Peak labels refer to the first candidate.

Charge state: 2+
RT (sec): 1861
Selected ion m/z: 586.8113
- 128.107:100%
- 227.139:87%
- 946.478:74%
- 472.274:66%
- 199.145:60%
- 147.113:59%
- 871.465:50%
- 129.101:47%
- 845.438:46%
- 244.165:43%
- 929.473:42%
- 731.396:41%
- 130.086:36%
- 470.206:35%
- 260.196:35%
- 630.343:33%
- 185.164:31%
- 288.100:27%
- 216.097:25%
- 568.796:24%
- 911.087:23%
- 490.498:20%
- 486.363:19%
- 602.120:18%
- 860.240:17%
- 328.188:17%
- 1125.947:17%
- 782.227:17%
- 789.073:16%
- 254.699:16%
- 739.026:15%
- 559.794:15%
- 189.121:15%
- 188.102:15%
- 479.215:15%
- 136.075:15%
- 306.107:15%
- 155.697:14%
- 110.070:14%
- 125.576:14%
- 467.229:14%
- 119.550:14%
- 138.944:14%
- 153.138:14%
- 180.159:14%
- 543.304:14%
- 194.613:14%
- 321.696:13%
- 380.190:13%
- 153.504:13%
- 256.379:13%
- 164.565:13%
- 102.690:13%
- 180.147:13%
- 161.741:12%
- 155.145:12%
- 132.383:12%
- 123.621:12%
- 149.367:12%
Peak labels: 147.11 y1 +K, 260.20 y2 +L, 472.27 y4 +PD, 543.30 y5 +A, 630.34 y6 +S, 731.40 y7 +T, 845.44 y8 +N, 946.48 y9 +T, 227.14 b2 +[Acetyl]-LA, 328.19 b3 +T, 129.10 y1-H2O, 130.09 y1-NH3, 929.47 y9-NH3, 128.11 a1, 199.15 a2, 188.10 internal TN-CO, 216.10 internal TN
Peptide candidates: {"[Acetyl]-LATNTSAPDLK": "99%"}
Chemical formula: C50H85N13O19
Theoretical neutral mass: 1171.6085 Da
Intensity explained: 52%
Bonds covered: 8 of 10
Protein match: Microtubule-associated protein 4 (MAP4, P27816)
Organism: Homo sapiens
Neutral mass: 1171.608 Da
Order taken from the database: L1-A2, P8-D9

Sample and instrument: The sample was prepared from Homo sapiens. Proteolysis: trypsin. Ions fragmented via HCD.